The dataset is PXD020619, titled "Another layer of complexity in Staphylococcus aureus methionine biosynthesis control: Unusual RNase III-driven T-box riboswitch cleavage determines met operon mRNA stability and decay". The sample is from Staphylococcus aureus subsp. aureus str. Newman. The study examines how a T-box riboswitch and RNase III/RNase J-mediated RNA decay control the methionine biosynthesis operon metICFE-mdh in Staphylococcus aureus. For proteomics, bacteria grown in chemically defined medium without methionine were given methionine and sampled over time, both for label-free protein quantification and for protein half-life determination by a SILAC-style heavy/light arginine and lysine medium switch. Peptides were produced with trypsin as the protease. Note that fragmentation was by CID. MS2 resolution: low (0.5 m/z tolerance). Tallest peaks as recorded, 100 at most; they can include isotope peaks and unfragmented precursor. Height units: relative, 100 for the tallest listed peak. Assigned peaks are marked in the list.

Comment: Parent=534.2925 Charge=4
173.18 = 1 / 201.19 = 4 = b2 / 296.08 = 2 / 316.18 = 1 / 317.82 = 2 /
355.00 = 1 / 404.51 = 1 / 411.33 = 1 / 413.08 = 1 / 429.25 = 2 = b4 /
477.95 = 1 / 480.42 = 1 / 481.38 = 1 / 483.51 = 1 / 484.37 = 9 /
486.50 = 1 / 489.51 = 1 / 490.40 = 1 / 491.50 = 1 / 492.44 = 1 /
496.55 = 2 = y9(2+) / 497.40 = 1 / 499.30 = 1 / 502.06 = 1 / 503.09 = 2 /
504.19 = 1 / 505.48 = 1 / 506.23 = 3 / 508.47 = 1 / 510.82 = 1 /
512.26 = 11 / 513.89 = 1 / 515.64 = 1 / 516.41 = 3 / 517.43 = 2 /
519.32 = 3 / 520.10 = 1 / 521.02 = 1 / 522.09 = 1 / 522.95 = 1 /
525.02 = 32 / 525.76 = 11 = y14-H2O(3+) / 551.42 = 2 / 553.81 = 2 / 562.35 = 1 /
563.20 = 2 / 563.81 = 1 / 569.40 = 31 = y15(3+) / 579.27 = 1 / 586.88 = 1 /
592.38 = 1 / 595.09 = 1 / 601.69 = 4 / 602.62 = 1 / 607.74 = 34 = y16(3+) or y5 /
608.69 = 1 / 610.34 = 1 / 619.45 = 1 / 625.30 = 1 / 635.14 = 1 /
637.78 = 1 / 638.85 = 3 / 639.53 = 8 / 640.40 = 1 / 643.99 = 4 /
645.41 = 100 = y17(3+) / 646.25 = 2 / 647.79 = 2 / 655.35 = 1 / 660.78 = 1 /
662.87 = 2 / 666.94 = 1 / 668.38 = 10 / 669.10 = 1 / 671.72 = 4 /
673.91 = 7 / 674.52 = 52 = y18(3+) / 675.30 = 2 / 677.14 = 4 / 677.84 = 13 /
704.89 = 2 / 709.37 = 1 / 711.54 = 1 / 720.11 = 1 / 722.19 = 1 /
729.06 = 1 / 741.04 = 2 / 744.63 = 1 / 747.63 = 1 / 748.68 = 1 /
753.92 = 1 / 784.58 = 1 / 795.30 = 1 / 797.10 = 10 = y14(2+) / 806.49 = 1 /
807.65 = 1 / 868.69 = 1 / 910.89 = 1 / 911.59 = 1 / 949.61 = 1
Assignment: LSLDIPSNHR[Label:13C(6)15N(4)]PVTSDK[Label:13C(6)15N(2)]NSK[Label:13C(6)15N(2)], 0.99
Mods: a heavy SILAC label on R10, a heavy SILAC label on K16 and a heavy SILAC label on K19; Theoretical neutral mass: 2133.1388 Da; Error: +1.0 ppm; Explained intensity: 54%; Bonds covered: 5 of 18; Protein: Probable succinyl-diaminopimelate desuccinylase (dapE, Q931I4); Precursor neutral mass: 2133.141 Da